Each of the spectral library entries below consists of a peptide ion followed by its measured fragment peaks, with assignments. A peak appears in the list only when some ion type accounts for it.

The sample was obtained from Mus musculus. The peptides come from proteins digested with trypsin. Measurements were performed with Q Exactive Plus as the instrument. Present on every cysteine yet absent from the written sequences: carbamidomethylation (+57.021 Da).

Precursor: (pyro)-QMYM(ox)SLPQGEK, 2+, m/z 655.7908
```
101.071 = 0.071 immonium Q
129.102 = 0.137 y1-H2O
130.086 = 0.110 y1-NH3
136.075 = 1.000 immonium Y
147.112 = 0.136 y1
183.148 = 0.019 LP-CO internal
211.143 = 0.035 LP internal
217.063 = 0.064 M(ox)S-H2O internal
226.118 = 0.082 PQ internal
235.074 = 0.044 M(ox)S internal
283.140 = 0.019 PQG internal
311.105 = 0.070 YM(ox) internal
333.176 = 0.234 y3
378.147 = 0.085 a3
380.127 = 0.104 YM(ox)S-H2O internal
398.136 = 0.034 YM(ox)S internal
406.141 = 0.340 b3
412.181 = 0.138 PQGE internal
444.207 = 0.061 y4-NH3
461.238 = 0.026 y4
540.276 = 0.058 y5-H2O
553.175 = 0.122 b4
558.287 = 0.977 y5
622.198 = 0.132 b5-H2O
653.360 = 0.020 y6-H2O
671.373 = 0.126 y6
740.389 = 0.064 y7-H2O
758.402 = 0.329 y7
841.442 = 0.072 y8-CH4SO
905.435 = 0.074 y8
```
Assignment confidence: 0.99

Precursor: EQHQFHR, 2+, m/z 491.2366
```
84.045 = 0.213 immonium E-H2O
101.072 = 0.077 immonium Q
102.055 = 0.110 a1
110.072 = 1.000 immonium H
112.087 = 0.081 immonium R-NH3
175.119 = 0.956 y1
240.098 = 0.230 b2-H2O
241.082 = 0.077 b2-NH3
258.109 = 0.062 b2
266.124 = 0.082 QH internal
285.136 = 0.061 FH internal
312.178 = 0.395 y2
362.686 = 0.236 y5++
377.158 = 0.448 b3-H2O
394.184 = 0.090 QHQ internal
395.170 = 0.221 b3
459.247 = 0.884 y3
482.232 = 0.227 precursor-H2O++
505.215 = 0.238 b4-H2O
570.282 = 0.181 y4-NH3
587.305 = 0.868 y4
724.365 = 0.660 y5
```
Assignment confidence: 0.99

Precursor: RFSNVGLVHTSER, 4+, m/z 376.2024
```
110.071 = 0.632 immonium H
120.081 = 1.000 immonium F
158.093 = 0.175 y1-NH3
175.119 = 0.955 y1
304.176 = 0.239 b2
306.148 = 0.166 y5-H2O++
373.200 = 0.096 b3-H2O
391.205 = 0.251 b3
400.219 = 0.363 b11+++
477.257 = 0.196 a4
492.240 = 0.584 y4
505.251 = 0.996 b4
629.296 = 0.554 y5
```
Assignment confidence: 0.99

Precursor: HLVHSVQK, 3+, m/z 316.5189
```
72.082 = 0.373 immonium V
84.045 = 0.246 immonium Q-NH3
84.081 = 0.902 immonium K-NH3
86.097 = 0.824 immonium L/I
101.071 = 0.160 immonium Q
110.072 = 1.000 immonium H
129.102 = 0.768 y1-H2O
130.087 = 0.239 y1-NH3
147.113 = 0.247 y1
223.156 = 0.075 a2
244.142 = 0.057 b4++
251.150 = 0.145 b2
257.161 = 0.065 y2-H2O
258.145 = 0.137 y2-NH3
287.657 = 0.072 b5++
332.208 = 0.189 b3-H2O
350.219 = 0.127 b3
461.268 = 0.086 y4
574.303 = 0.033 b5
```
Assignment confidence: 0.98

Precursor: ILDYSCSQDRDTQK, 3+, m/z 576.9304
```
129.103 = 0.105 y1-H2O
130.086 = 0.084 y1-NH3
133.043 = 0.106 immonium C(cam)
136.076 = 1.000 immonium Y
147.113 = 0.118 y1
199.181 = 0.147 a2
227.176 = 0.034 b2
237.123 = 0.025 y4-H2O++
258.145 = 0.034 y2-NH3
275.174 = 0.093 y2
376.219 = 0.024 y3
647.341 = 0.027 y5
694.301 = 0.047 y11++
751.813 = 0.070 y12++
762.372 = 0.044 y6
808.352 = 0.031 y13++
977.471 = 0.029 y8
1224.531 = 0.036 y10
```
Assignment confidence: 0.90